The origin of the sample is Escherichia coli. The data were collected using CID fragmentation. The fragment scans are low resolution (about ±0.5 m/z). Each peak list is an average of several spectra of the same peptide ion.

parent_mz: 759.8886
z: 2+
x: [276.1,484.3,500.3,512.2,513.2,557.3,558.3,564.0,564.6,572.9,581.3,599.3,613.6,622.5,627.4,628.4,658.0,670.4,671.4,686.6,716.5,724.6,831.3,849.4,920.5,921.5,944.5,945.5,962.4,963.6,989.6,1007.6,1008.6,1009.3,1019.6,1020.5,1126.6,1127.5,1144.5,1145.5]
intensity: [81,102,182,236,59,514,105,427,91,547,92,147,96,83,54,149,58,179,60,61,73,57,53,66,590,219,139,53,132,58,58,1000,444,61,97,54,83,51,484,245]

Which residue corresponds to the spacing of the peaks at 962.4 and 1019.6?
Gap: 57.2 | Match: glycine (G) | Residue mass: 57.0

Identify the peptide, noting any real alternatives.
FGAVHSYSIGPVER
Certainty: firm, 99%

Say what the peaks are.
1007.6 = y9+ | 920.5 = y8+ | 572.9 = y10++ | 557.3 = y5+ | 1144.5 = y10+ | 1008.6 = y9+ 13C | 564.0 = y10-H2O++ | 1145.5 = y10+ 13C | 512.2 = b5+ | 921.5 = y8+ 13C | 500.3 = y4+ | 670.4 = y6+ | 599.3 = b6+ | 944.5 = b9-H2O+ | 962.4 = b9+ | 558.3 = y5+ 13C | 484.3 = a5+ | 1019.6 = b10+ | 581.3 = b6-H2O+ | 1126.6 = y10-H2O+ | 622.5 = y11++ | 276.1 = b3+ | 849.4 = b8+ | 686.6 = y13++ | 671.4 = y6+ 13C | 513.2 = b5+ 13C | 963.6 = b9+ 13C | 658.0 = y12++ | 989.6 = y9-H2O+ | 1020.5 = b10+ 13C | 831.3 = b8-H2O+

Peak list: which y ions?
y4, y5, y6, y8, y9, y10, y11, y12 and y13.

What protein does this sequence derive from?
Uncharacterized HTH-type transcriptional regulator YciT (yciT, P76034), residues 206 to 219.

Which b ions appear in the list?
b3, b5, b6, b8, b9 and b10.

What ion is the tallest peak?
The ion y9+ accounts for m/z 1007.6: the last 9 residues (SYSIGPVER), charge 1+.